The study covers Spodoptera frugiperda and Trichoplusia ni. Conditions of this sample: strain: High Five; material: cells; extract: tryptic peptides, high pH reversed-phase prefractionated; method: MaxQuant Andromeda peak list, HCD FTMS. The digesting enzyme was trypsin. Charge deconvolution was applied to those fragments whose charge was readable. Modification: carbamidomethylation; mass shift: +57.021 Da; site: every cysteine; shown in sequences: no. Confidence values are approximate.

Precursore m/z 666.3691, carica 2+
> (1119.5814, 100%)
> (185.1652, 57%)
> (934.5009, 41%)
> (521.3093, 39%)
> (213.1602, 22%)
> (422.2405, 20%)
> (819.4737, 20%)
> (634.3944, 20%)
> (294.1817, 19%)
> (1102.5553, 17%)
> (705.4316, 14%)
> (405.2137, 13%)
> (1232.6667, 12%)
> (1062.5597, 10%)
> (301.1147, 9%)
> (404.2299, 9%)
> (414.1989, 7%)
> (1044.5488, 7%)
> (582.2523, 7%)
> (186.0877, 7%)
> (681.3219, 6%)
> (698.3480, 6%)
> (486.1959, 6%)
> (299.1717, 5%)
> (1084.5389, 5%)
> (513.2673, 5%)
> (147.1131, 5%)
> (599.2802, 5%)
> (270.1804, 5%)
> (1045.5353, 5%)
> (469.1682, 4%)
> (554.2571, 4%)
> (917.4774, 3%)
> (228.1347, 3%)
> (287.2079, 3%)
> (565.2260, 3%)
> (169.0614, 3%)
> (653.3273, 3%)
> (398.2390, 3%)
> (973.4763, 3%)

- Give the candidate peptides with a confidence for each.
  VLGQDNAIVQFK (0.99)

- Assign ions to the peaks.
  147.1131 y1; 185.1652 a2; 186.0877 int(GQ); 213.1602 b2; 228.1347 int(VQ); 270.1804 b3; 294.1817 y2; 299.1717 int(LGQ); 301.1147 int(GQD); 398.2390 b4; 404.2299 y3-H2O; 405.2137 y3-NH3; 414.1989 int(LGQD); 422.2405 y3; 513.2673 b5; 521.3093 y4; 634.3944 y5; 681.3219 b7-NH3; 698.3480 b7; 705.4316 y6; 819.4737 y7; 917.4774 y8-NH3; 934.5009 y8; 1044.5488 y9-H2O; 1045.5353 y9-NH3; 1062.5597 y9; 1102.5553 y10-NH3; 1119.5814 y10; 1232.6667 y11

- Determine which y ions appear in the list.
  y1, y2, y3, y4, y5, y6, y7, y8, y9, y10 and y11.

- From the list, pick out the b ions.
  b2, b3, b4, b5 and b7.

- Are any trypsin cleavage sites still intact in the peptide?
  None were missed.

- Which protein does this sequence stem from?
  SFRICE_008868 (SFRICE_008868, A0A2H1X387, Spodoptera frugiperda), residues 16 to 27; number of other genes with the same peptide: 2.